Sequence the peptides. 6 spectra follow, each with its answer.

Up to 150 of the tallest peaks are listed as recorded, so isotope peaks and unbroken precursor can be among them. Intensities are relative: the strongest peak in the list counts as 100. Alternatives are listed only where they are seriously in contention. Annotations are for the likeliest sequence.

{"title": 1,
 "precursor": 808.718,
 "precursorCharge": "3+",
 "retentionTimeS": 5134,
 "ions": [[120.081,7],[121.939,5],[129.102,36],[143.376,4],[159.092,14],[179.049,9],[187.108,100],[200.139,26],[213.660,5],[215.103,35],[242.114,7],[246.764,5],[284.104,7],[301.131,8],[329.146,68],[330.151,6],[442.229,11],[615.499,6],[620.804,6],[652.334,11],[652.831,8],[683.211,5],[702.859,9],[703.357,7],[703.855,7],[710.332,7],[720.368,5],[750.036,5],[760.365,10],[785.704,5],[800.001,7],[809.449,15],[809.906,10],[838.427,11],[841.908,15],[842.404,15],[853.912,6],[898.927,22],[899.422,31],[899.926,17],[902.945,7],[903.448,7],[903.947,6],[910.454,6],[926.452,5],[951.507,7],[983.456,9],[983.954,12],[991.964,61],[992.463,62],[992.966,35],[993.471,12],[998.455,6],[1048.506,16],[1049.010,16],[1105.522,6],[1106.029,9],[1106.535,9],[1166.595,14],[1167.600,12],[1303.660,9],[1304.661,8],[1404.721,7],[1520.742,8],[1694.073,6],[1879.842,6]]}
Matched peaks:
179.049  y_1 +C[Carbamidomethyl]
710.332  y_5
838.427  y_6 +K
951.507  y_7 +I
1166.595  y_9 +SQ
1303.660  y_10 +H
652.334  y_10 2+
1404.721  y_11 +T
702.859  y_11 2+
760.365  y_12 2+ +D
841.908  y_13 2+ +Y
898.927  y_14 2+ +N
991.964  y_15 2+ +W
1048.506  y_16 2+ +I
1105.522  y_17 2+ +N
215.103  b_2 +DV
329.146  b_3 +N
442.229  b_4 +I
983.456  y_15-NH3 2+
187.108  a_2
301.131  int WN
120.081  imm. F
159.092  imm. W
330.151  b_3 M+1
652.831  y_10 2+ M+1
703.357  y_11 2+ M+1
703.855  y_11 2+ M+2
842.404  y_13 2+ M+1
899.422  y_14 2+ M+1
899.926  y_14 2+ M+2
983.954  y_15-NH3 2+ M+1
992.463  y_15 2+ M+1
992.966  y_15 2+ M+2
993.471  y_15 2+ M+3
1049.010  y_16 2+ M+1
1106.029  y_17 2+ M+1
1106.535  y_17 2+ M+2
1167.600  y_9 M+1
1304.661  y_10 M+1
Matches:
* DVNIWNYDTHSQIKRFEVC[Carbamidomethyl] | 99%
Formula: C107H158N30O33S
Calculated monoisotopic mass: 2423.1328 Da

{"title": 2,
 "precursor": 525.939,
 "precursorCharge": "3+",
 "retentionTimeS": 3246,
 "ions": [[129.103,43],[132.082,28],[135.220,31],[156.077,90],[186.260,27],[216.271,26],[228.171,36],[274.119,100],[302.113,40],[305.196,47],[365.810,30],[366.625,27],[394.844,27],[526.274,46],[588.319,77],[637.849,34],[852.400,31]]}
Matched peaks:
156.077  y_1 +H
305.196  y_5 2+
588.319  y_10 2+
637.849  y_11 2+ +V
302.113  b_2 +DW
852.400  b_7
274.119  a_2
228.171  int VK
Matches:
* DWVKADHDLRALH | 90%
Formula: C70H106N22O20
Calculated monoisotopic mass: 1574.7954 Da

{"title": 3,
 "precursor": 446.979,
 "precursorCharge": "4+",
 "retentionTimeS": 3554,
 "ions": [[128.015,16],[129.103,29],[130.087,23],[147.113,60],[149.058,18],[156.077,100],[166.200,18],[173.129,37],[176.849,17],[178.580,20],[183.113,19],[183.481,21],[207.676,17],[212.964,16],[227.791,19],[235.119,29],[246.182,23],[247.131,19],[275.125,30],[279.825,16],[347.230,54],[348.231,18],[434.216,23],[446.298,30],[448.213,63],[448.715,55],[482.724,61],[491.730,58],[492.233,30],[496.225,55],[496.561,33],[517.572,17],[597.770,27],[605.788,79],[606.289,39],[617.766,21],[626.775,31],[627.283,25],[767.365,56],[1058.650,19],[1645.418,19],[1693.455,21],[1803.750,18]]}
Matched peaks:
147.113  y_1 +K
246.182  y_2 +V
347.230  y_3 +T
767.365  b_6
491.730  b_8 2+ +QS
605.788  b_10 2+ +LD
129.103  y_1-H2O
130.087  y_1-NH3
482.724  b_8-H2O 2+
348.231  y_3 M+1
492.233  b_8 2+ M+1
606.289  b_10 2+ M+1
Matches:
* DMRNLHQSLDEVTVK | 90%
Formula: C74H125N23O26S
Calculated monoisotopic mass: 1783.8887 Da

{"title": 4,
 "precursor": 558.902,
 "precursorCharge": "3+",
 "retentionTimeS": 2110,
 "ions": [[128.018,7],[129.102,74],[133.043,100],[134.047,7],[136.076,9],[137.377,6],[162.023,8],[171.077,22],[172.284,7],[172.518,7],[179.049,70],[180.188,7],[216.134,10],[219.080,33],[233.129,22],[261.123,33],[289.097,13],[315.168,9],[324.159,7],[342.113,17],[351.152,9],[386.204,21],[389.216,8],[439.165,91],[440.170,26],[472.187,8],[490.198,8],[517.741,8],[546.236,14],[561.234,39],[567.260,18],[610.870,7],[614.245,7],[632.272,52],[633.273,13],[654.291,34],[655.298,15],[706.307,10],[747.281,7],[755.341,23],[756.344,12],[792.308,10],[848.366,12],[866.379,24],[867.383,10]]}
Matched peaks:
179.049  y_1 +C[Carbamidomethyl]
342.113  y_2 +Y
439.165  y_3 +P
567.260  y_4 +K
654.291  y_5 +S
755.341  y_6 +T
490.198  b_4
561.234  b_5 +A
632.272  b_6 +A
792.308  b_7 +C[Carbamidomethyl]
866.379  y_7-NH3
706.307  y_12-NH3 2+
472.187  b_4-H2O
219.080  a_2
216.134  int SK
233.129  int PY-CO
261.123  int PY
289.097  int C[Carbamidomethyl]Q
315.168  int KDA
386.204  int KDAA
389.216  int KPY
133.043  imm. C(cam)
136.076  imm. Y
134.047  imm. C(cam) M+1
440.170  y_3 M+1
633.273  b_6 M+1
655.298  y_5 M+1
756.344  y_6 M+1
867.383  y_7-NH3 M+1
Matches:
* DMKDAAC[Carbamidomethyl]QTSKPYC[Carbamidomethyl] | 99%
Formula: C67H107N19O25S3
Calculated monoisotopic mass: 1673.6848 Da

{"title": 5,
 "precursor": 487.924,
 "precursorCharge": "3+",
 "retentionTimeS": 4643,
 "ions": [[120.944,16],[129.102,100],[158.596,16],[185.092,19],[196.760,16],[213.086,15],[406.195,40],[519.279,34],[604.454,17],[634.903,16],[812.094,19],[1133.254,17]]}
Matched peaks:
406.195  y_4
519.279  y_5 +I
213.086  b_2 +DP
185.092  a_2
Matches:
* DPFKLENVIKSDG | 90%
Formula: C65H104N16O22
Calculated monoisotopic mass: 1460.7511 Da

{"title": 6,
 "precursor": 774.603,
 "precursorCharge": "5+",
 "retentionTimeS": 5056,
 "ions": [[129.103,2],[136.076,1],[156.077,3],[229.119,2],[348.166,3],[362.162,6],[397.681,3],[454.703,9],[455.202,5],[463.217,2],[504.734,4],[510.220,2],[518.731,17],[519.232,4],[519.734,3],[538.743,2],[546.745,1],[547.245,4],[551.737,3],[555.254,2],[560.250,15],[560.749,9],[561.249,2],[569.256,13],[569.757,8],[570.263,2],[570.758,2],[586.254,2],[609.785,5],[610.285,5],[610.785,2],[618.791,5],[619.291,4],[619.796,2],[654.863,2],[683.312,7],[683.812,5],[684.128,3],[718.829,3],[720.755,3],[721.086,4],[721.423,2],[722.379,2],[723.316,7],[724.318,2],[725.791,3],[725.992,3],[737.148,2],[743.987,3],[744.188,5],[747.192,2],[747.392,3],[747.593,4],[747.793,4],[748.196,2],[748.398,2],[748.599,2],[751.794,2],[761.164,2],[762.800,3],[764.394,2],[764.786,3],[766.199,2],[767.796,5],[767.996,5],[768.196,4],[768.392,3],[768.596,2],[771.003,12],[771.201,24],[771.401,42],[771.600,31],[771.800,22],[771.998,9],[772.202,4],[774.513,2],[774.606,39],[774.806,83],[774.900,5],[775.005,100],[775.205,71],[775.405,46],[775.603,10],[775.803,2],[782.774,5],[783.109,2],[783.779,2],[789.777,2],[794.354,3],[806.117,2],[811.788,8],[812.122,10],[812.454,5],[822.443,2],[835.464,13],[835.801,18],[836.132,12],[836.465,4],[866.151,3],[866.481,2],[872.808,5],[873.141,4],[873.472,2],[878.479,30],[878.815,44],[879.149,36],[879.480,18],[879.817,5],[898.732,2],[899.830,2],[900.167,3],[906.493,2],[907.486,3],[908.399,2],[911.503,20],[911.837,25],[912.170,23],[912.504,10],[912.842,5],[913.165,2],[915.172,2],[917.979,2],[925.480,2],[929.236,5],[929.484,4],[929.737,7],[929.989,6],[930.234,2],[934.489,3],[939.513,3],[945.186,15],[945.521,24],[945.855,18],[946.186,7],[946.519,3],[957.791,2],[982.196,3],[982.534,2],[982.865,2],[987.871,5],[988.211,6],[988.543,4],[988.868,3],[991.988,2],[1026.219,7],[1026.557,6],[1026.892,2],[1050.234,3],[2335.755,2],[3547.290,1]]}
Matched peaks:
156.077  y_1 +H
720.755  y_21 3+
782.774  y_23 3+ +GE
811.788  y_24 3+ +S
835.464  y_25 3+ +A
878.479  y_26 3+ +E
911.503  y_27 3+ +V
945.186  y_28 3+ +T
987.871  y_29 3+ +Q
725.791  y_35 5+
586.254  b_5
723.316  b_6 +H
362.162  b_6 2+
794.354  b_7 +A
397.681  b_7 2+
908.399  b_8 +N
454.703  b_8 2+
518.731  b_9 2+ +Q
569.256  b_10 2+ +T
618.791  b_11 2+ +V
683.312  b_12 2+ +E
718.829  b_13 2+ +A
906.493  y_9-H2O
510.220  b_9-NH3 2+
560.250  b_10-H2O 2+
609.785  b_11-H2O 2+
771.003  p-H2O 5+
771.201  p-NH3 5+
774.606  p 5+
229.119  int VE
455.202  b_8 2+ M+1
519.232  b_9 2+ M+1
519.734  b_9 2+ M+2
560.749  b_10-H2O 2+ M+1
561.249  b_10-H2O 2+ M+2
569.757  b_10 2+ M+1
570.263  b_10 2+ M+2
610.285  b_11-H2O 2+ M+1
610.785  b_11-H2O 2+ M+2
619.291  b_11 2+ M+1
619.796  b_11 2+ M+2
683.812  b_12 2+ M+1
721.086  y_21 3+ M+1
721.423  y_21 3+ M+2
724.318  b_6 M+1
725.992  y_35 5+ M+1
771.401  p-NH3 5+ M+1
771.600  p-NH3 5+ M+2
771.800  p-NH3 5+ M+3
774.806  p 5+ M+1
775.005  p 5+ M+2
775.205  p 5+ M+3
783.109  y_23 3+ M+1
812.122  y_24 3+ M+1
812.454  y_24 3+ M+2
835.801  y_25 3+ M+1
836.132  y_25 3+ M+2
836.465  y_25 3+ M+3
878.815  y_26 3+ M+1
879.149  y_26 3+ M+2
879.480  y_26 3+ M+3
911.837  y_27 3+ M+1
912.170  y_27 3+ M+2
912.504  y_27 3+ M+3
945.521  y_28 3+ M+1
945.855  y_28 3+ M+2
946.186  y_28 3+ M+3
988.211  y_29 3+ M+1
988.543  y_29 3+ M+2
Matches:
* DENRAHANQTVEASGESLQRLVLAAGARRATLGAAQH | 90%
Formula: C159H266N58O55
Calculated monoisotopic mass: 3867.9801 Da

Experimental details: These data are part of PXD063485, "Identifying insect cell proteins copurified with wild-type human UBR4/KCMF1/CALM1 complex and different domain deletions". The origin of the sample is Trichoplusia ni. Sample details: strain: High Five cells; material: purified recombinant human UBR4/KCMF1/CALM1 complex with copurified insect proteins; extract: HisTrap affinity and size-exclusion purification. The peptides come from proteins digested with Asp-N. Instrument: Orbitrap Exploris 480; fragmentation: HCD.